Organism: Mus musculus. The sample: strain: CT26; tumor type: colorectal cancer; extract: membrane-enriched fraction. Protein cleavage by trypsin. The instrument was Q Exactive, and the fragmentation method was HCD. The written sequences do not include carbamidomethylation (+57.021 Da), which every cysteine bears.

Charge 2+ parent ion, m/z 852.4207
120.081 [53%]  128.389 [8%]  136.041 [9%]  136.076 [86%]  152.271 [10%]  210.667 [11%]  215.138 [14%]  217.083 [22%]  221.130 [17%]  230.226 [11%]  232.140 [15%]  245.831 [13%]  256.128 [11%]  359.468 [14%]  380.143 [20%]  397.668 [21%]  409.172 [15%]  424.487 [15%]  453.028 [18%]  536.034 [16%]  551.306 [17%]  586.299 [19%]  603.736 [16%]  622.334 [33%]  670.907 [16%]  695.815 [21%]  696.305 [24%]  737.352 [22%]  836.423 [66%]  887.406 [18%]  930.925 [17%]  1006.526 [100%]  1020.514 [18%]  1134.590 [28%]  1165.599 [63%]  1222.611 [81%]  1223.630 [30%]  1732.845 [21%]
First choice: FTSSFQGIVDAYGVGR
Assignment confidence: fairly high, 90%
Modified residues: none
Calculated mass: 1702.8315 Da
Explained intensity: 42%
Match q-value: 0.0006
Source protein: V-type proton ATPase subunit a (Tcirg1, Q91W06)
Position in protein: 368-383
Measured neutral mass: 1702.827 Da
Order taken from the database: F1-F5, G7-I8, A11-V14, G15-R16
Ions assigned: 1006.526 is y10 | 136.076 is imm. Y | 836.423 is y8 | 120.081 is imm. F | 622.334 is y6 | 1134.590 is y11 | 737.352 is y7 | 221.130 is a2 | 232.140 is y2